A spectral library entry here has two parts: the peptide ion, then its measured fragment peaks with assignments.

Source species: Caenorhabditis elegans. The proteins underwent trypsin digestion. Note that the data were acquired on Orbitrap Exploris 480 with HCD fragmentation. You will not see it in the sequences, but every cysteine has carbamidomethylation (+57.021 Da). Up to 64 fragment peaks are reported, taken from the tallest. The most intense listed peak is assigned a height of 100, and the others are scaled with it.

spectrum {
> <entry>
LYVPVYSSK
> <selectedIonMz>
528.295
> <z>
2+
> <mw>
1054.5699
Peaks
(120.0800 100)
(122.8488 3)
(127.0498 14)
(129.1014 18) <y1-H2O>
(130.0639 3)
(130.0858 7) <y1-NH3>
(136.0749 20) <imm Y>
(143.1174 4)
(145.0602 4)
(147.1118 13) <y1>
(155.0821 3)
(155.8400 3)
(159.0914 3)
(168.8875 3)
(169.1338 4)
(173.0555 3)
(175.1190 5)
(187.1429 4)
(195.3249 3)
(197.1285 5)
(199.1791 5)
(201.1225 5)
(213.1606 3)
(215.1393 4)
(219.1474 16)
(225.0202 3)
(229.1171 5)
(234.1426 3) <y2>
(235.1105 4)
(235.1420 7)
(240.1324 6)
(247.1448 5)
(249.1586 30) <a2>
(258.1441 11)
(263.1379 14)
(274.1172 6)
(276.1522 14)
(277.1528 28) <b2>
(292.1284 3)
(320.1214 16)
(321.1724 4) <y3>
(340.6839 6) <y6²⁺>
(362.2051 9)
(373.1848 8)
(375.2216 17)
(393.1740 4)
(422.2569 4)
(474.2930 8)
(484.2390 6) <y4>
(593.3062 5)
(637.3536 45)
(680.3569 34) <y6>
(736.4210 21)
(779.4252 11) <y7>
(883.4874 4)
}
Est. probability: 99%

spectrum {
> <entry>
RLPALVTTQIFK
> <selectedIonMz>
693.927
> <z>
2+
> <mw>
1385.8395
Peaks
(120.0801 57) <imm F>
(129.1018 58) <y1-H2O>
(130.0854 35) <y1-NH3>
(136.0750 21)
(147.1120 88) <y1>
(173.1276 20)
(201.1222 75)
(203.1010 10)
(212.1019 12)
(215.1367 10)
(229.1167 25)
(244.0917 18)
(244.1638 22)
(263.0674 22)
(276.1713 17) <y2-H2O>
(294.1795 100) <y2>
(344.1416 27)
(357.1738 12)
(397.2097 14)
(407.2622 16) <y3>
(408.7563 40)
(417.7615 25) <b8-H2O²⁺>
(490.7964 10) <b9²⁺>
(491.1740 12)
(525.2648 10)
(547.3380 12) <b10²⁺>
(551.3585 14) <b5>
(573.3167 31)
(604.2608 11)
(608.3011 10)
(630.8239 12)
(644.3481 69)
(650.4323 30) <b6>
(662.8196 17)
(672.2964 44)
(684.4382 34)
(684.8510 11)
(685.4260 40)
(721.3894 16)
(751.4720 18) <b7>
(759.3705 13)
(785.3802 55)
(828.4054 10)
(834.4708 20)
(852.5235 13) <b8>
(898.4697 40)
(912.5497 16)
(952.5927 10) <a9>
(959.4940 24)
(980.5847 99) <b9>
(981.5760 41)
(1030.5193 19)
(1031.5500 16)
(1065.6775 50) <a10>
(1093.6704 75) <b10>
(1096.5375 19)
(1117.6622 14) <y10>
(1144.6344 15)
(1145.6195 14)
(1160.5322 22)
(1183.6552 11)
(1184.6669 12)
(1240.7426 36) <b11>
(1241.7297 22)
}
Est. probability: 99%

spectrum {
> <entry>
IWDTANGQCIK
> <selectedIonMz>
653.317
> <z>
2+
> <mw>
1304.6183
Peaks
(120.0808 8)
(129.1018 22) <y1-H2O>
(130.0652 9)
(130.0860 7) <y1-NH3>
(132.0809 9)
(136.0755 10)
(141.0657 3)
(141.1015 82)
(146.3104 3)
(147.1118 17) <y1>
(159.0906 27) <imm W>
(170.0598 4)
(175.1189 9)
(187.0867 13)
(199.0715 3) <int(DT-H2O)>
(217.0818 6) <int(DT)>
(240.1338 6)
(270.1092 4)
(272.1740 41) <a2>
(272.2050 3)
(285.0865 8)
(289.0547 3)
(300.1696 27) <b2>
(301.1775 4)
(302.1131 13) <int(WD)>
(346.1161 3) <int(GQC)>
(403.1599 7) <int(WDT)>
(415.1967 7) <b3>
(420.2256 18) <y3>
(456.1872 4)
(516.2507 4)
(548.2940 4)
(569.2413 3)
(579.2618 8)
(588.2653 11) <y10-NH3²⁺>
(597.2760 3)
(605.3061 17) <y5>
(620.7703 6)
(643.8303 10)
(706.8859 3)
(719.3500 25) <y6>
(765.7747 3)
(790.3838 28) <y7>
(891.4271 38) <y8>
(988.4623 12)
(989.4640 12)
(990.4795 5)
(1006.4564 100) <y9>
(1192.5355 20) <y10>
(1193.5747 12)
}
Est. probability: 99%

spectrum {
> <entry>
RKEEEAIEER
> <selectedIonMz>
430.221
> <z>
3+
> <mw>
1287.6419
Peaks
(129.0656 7)
(129.1020 10)
(130.0495 5)
(130.0853 4)
(133.6780 3)
(157.1331 10)
(158.0913 8) <y1-NH3>
(175.1180 29) <y1>
(193.6291 4)
(198.6208 5) <b3-H2O²⁺>
(207.6256 6) <b3²⁺>
(215.1376 4)
(231.9948 4)
(240.1385 7)
(240.6332 4)
(241.0816 8) <int(EE-H2O)>
(253.0633 3)
(253.3513 4)
(258.1487 9)
(259.0907 7) <int(EE)>
(263.1411 10) <b4-H2O²⁺>
(272.1473 7) <b4²⁺>
(273.6454 5) <y4²⁺>
(285.2031 6) <b2>
(293.6674 4)
(304.1599 47) <y2>
(310.6507 4)
(314.1622 5)
(318.6580 4)
(319.1683 4)
(322.6708 14)
(327.6621 5) <b5-H2O²⁺>
(336.6697 17) <b5²⁺>
(349.1835 11)
(349.6793 8)
(358.1887 30)
(363.1812 8) <b6-H2O²⁺>
(372.1853 29) <b6²⁺>
(396.2328 18) <b3-H2O>
(398.1656 7)
(405.7199 6)
(414.2413 5) <b3>
(414.7303 18)
(415.1824 6)
(415.2452 6)
(424.2155 25) <precursor-H2O³⁺>
(433.2012 100) <y3>
(525.2754 14) <b4-H2O>
(543.2857 8) <b4>
(546.2848 70) <y4>
(596.3046 5)
(617.3226 54) <y5>
(644.3320 6) <a5>
(672.3304 14) <b5>
(693.8213 4)
(715.3699 14) <a6>
(728.3508 6) <y6-H2O>
(743.3680 38) <b6>
(746.3608 10) <y6>
(747.3789 5)
(875.4029 5) <y7>
}
Est. probability: 99%

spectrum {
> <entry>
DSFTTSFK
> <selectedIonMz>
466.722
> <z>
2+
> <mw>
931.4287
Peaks
(120.0801 78) <imm F>
(129.0652 3)
(129.1014 17) <y1-H2O>
(130.0493 6)
(130.0854 9) <y1-NH3>
(136.0749 18)
(138.0655 5)
(143.1176 7)
(147.1120 14) <y1>
(156.0763 6)
(157.0591 3)
(157.1325 3)
(158.0921 3)
(171.1118 4)
(173.1273 4)
(175.0704 23) <a2>
(175.1179 11)
(183.0543 7)
(199.1793 3)
(201.1223 3)
(203.0651 6) <b2>
(207.1116 7)
(215.1127 6)
(216.0972 3)
(223.1542 12)
(243.1423 5)
(249.1578 4)
(251.1485 13)
(294.1176 4)
(294.1795 5) <y2>
(299.6677 3)
(304.1267 3)
(309.1654 4)
(318.1180 4)
(332.1194 2) <b3-H2O>
(335.1445 33)
(353.1548 100)
(372.2196 3)
(381.2106 7) <y3>
(407.2006 11)
(419.1935 3)
(431.2039 2)
(434.2442 2)
(438.2449 12)
(448.2275 3)
(449.2118 5)
(482.2556 9) <y4>
(485.2805 14)
(534.3165 3)
(547.2759 2)
(583.3060 23) <y5>
(598.3240 3)
(632.3698 3)
(633.3775 3)
(655.3367 3)
(674.3810 3)
(712.3644 3) <y6-H2O>
(730.3743 18) <y6>
(731.3897 7)
(733.3635 3)
(761.3622 3)
(817.4427 4)
(818.4561 8)
(819.4479 3)
}
Est. probability: 99%

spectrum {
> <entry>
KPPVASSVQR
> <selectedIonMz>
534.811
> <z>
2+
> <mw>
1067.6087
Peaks
(126.5729 2)
(129.1011 17)
(134.0431 2)
(136.0752 8)
(141.1016 7)
(146.6223 2)
(165.1382 7)
(169.0964 7)
(169.1331 2)
(171.1118 8) <int(VA)>
(175.1181 9) <y1>
(181.1315 4)
(199.1063 11)
(208.1445 4) <b2-H2O>
(209.1275 3) <b2-NH3>
(217.2676 2)
(226.1543 9) <b2>
(235.1413 2)
(252.1328 2)
(270.0150 2)
(270.1104 2)
(270.1419 10)
(349.1782 3)
(422.2327 14) <y8²⁺>
(470.7610 100) <y9²⁺>
(483.7136 15)
(525.8044 7) <precursor-H2O²⁺>
(576.3049 4) <y5>
(608.3668 3)
(635.2657 20)
(647.3478 10) <y6>
(746.4090 7) <y7>
(798.3307 19)
(843.4630 56) <y8>
(855.3325 2)
(869.3712 19)
(940.5046 10) <y9>
(941.5263 4)
}
Est. probability: 99%